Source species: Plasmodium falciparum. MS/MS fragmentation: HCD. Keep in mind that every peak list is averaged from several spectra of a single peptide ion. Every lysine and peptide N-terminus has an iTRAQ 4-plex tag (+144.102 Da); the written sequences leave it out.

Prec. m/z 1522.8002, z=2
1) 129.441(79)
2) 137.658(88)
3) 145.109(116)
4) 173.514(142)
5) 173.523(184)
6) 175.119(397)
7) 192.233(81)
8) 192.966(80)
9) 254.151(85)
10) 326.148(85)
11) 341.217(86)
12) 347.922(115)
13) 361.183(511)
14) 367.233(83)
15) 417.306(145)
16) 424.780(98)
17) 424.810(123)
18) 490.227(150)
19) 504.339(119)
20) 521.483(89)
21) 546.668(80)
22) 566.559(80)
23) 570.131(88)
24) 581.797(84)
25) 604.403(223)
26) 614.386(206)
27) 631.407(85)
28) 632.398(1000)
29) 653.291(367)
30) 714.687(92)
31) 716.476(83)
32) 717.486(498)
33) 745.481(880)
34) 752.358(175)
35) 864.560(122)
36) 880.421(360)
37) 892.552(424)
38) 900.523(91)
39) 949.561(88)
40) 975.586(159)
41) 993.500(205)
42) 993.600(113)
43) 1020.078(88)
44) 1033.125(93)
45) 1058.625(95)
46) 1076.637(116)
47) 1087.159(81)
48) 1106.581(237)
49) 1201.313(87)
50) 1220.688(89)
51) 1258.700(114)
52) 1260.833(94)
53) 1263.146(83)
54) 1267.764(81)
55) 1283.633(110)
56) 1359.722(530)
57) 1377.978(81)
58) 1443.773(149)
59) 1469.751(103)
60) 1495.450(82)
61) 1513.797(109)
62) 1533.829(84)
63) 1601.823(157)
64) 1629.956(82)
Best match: KSQIFTTYADNQPGVLIQVYEGER - 0.99
PTMs: only the fixed ones; Elemental formula: C131[13C]6H214N34[15N]2O42; Monoisotopic mass: 3043.5858 Da; Share of listed intensity explained: 70%; Residues whose order the peaks leave open: T7-D10, N11-Q12, P13-V15, G22-E23
Identified fragments: 145.109 intact tag | 175.119 y1 | 254.151 int(PGV) | 341.217 int(IQV) | 361.183 y3 | 367.233 int(PGVL) | 417.306 b1 | 490.227 y4 | 504.339 b2 | 604.403 a3 | 614.386 b3-H2O | 632.398 b3 | 653.291 y5 | 717.486 a4 | 745.481 b4 | 752.358 y6 | 864.560 a5 | 880.421 y7 | 892.552 b5 | 975.586 b6-H2O | 993.500 y8 | 993.600 b6 | 1076.637 b7-H2O | 1106.581 y9 | 1359.722 y12 | 1443.773 b10 | 1513.797 precursor-H2O²⁺ | 1601.823 y14